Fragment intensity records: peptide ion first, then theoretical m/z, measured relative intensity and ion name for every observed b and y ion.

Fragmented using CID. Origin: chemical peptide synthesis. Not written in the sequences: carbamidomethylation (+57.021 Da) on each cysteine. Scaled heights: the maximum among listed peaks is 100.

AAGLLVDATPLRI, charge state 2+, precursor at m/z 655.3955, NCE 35
<pre>
200.103,2 (b3)
288.203,5 (y2)
313.187,13 (b4)
426.271,30 (b5)
498.340,100 (y4)
499.306,23 (y9 2+)
525.340,41 (b6)
555.848,1 (y10 2+)
584.358,4 (y11 2+)
589.848,83 (b12 2+)
599.388,42 (y5)
640.366,13 (b7)
670.425,24 (y6)
711.404,23 (b8)
785.452,74 (y7)
812.451,53 (b9)
884.520,70 (y8)
997.604,35 (y9)
1022.588,6 (b11)
1167.710,2 (y11)
</pre>

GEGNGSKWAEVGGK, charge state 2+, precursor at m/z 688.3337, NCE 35
<pre>
204.134,3 (y2)
244.093,1 (b3)
261.156,22 (y3)
358.136,2 (b4)
360.224,32 (y4)
481.259,1 (y9 2+)
489.267,10 (y5)
502.189,2 (b6)
509.769,4 (y10 2+)
558.259,4 (b11 2+)
560.304,24 (y6)
566.791,7 (y11 2+)
586.770,11 (b12 2+)
595.302,100 (y12 2+)
615.281,2 (b13 2+)
630.284,7 (b7)
659.823,4 (y13 2+)
746.383,46 (y7)
816.363,9 (b8)
874.478,16 (y8)
887.401,7 (b9)
961.510,10 (y9)
1016.443,22 (b10)
1018.532,18 (y10)
1115.512,19 (b11)
1132.575,1 (y11)
1172.533,9 (b12)
1189.596,4 (y12)
1229.555,5 (b13)
</pre>

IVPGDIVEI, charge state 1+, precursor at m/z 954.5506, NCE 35
<pre>
482.261,8 (b5)
595.345,6 (b6)
694.413,9 (b7)
742.398,100 (y7)
823.456,12 (b8)
841.467,2 (y8)
</pre>

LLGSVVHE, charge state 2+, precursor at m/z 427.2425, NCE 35
<pre>
227.175,34 (b2)
284.197,2 (b3)
285.119,2 (y2)
353.716,1 (b7 2+)
371.229,3 (b4)
384.188,5 (y3)
470.297,3 (b5)
483.256,3 (y4)
570.288,3 (y5)
627.310,100 (y6)
706.425,1 (b7)
740.394,5 (y7)
</pre>

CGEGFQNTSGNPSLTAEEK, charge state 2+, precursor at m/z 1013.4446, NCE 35
<pre>
347.102,2 (b3)
405.198,9 (y3)
476.235,12 (y4)
494.751,4 (y9 2+)
523.262,2 (y10 2+)
551.192,4 (b5)
566.778,5 (y11 2+)
577.283,23 (y5)
617.302,5 (y12 2+)
674.323,5 (y13 2+)
679.250,5 (b6)
690.367,4 (y6)
777.399,7 (y7)
793.293,5 (b7)
840.397,11 (y16 2+)
874.452,100 (y8)
894.341,9 (b8)
904.919,4 (y17 2+)
981.373,46 (b9)
988.495,19 (y9)
1038.395,4 (b10)
1045.516,23 (y10)
1132.548,35 (y11)
1152.438,16 (b11)
1233.596,21 (y12)
1249.490,4 (b12)
1336.522,4 (b13)
1347.639,23 (y13)
1449.606,12 (b14)
1475.697,18 (y14)
1550.654,9 (b15)
1621.691,4 (b16)
1622.766,5 (y15)
1679.787,5 (y16)
1879.776,4 (b18)
</pre>